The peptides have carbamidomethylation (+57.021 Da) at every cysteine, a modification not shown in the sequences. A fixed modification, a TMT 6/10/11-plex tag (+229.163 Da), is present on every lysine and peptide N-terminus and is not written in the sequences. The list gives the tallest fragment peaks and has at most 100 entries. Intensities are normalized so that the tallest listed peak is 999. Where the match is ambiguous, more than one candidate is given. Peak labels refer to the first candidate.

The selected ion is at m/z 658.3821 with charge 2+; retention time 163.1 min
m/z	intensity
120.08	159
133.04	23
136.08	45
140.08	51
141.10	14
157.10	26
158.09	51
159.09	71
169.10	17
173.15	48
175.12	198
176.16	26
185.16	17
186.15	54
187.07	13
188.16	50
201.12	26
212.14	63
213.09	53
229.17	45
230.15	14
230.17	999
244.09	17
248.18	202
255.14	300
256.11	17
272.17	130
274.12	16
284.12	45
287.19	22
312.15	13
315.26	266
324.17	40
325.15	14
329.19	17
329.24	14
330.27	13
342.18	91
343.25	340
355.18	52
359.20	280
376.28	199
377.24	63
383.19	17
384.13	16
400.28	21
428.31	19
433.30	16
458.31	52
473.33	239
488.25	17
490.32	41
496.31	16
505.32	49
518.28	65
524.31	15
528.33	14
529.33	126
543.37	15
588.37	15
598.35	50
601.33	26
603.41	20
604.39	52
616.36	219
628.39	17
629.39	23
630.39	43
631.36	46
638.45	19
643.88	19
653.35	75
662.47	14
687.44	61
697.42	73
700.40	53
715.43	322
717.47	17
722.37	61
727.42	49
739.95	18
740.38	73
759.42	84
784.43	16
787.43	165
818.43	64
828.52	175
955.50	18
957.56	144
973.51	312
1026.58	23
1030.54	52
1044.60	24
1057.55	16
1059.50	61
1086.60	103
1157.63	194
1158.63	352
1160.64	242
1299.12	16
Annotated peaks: 158.09 -> y1-NH3; 159.09 -> imm(W); 175.12 -> y1; 230.17 -> whole tag; 255.14 -> y2-NH3; 256.11 -> internal WS-H2O; 272.17 -> y2; 274.12 -> internal WS; 315.26 -> a1; 342.18 -> y3-NH3; 343.25 -> b1; 359.20 -> y3; 488.25 -> y4; 529.33 -> b2; 588.37 -> a3; 598.35 -> b3-H2O; 601.33 -> y5; 616.36 -> b3; 687.44 -> a4; 697.42 -> b4-H2O; 700.40 -> y6; 715.43 -> b4; 787.43 -> y7; 828.52 -> b5; 955.50 -> y8-H2O; 957.56 -> b6; 973.51 -> y8; 1026.58 -> b7-H2O
Call: IWSVLESPR
Confidence: very strong
Modifications: only the fixed ones; Theoretical neutral mass: 1314.7499 Da; Precursor error: -0.2 ppm; Matched intensity: 54%; Bonds covered: 8 of 8; Source protein: MAM domain-containing protein 2 (MAMDC2, Q7Z304); Protein positions: 443-451; Species: Homo sapiens; Stretches of unproven order: none
Apparently also in the isolation window: LVTDCVAAMNPDAVLR, charge 3, m/z 658.68; its peaks: 458.31 -> y4; 543.37 -> b3; 784.43 -> y7; 818.43 -> b5; 1057.55 -> y10

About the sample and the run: Taxon: Homo sapiens. Conditions of this sample: material: lung tissue; clinical group: never-smoker lung adenocarcinoma without EGFR or ALK alteration; extract: tryptic peptides, high-pH reversed-phase fraction, global proteome; fraction: 22. enzyme=trypsin. Setup: Q Exactive, HCD.